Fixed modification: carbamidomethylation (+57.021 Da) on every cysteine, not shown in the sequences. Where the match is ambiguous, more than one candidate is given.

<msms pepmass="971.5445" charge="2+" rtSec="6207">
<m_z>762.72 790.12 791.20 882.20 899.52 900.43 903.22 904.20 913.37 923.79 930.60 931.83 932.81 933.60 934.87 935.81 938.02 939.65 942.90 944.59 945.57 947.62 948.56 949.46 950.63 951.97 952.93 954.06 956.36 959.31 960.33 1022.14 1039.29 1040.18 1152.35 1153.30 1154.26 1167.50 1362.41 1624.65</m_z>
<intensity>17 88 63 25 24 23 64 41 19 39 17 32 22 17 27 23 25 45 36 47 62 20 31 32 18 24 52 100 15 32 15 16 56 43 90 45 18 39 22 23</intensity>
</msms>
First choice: none found

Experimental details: The proteins had been digested by trypsin. The experiment used CID for fragmentation. Fragments were measured at unit resolution, so match them within 0.5 m/z.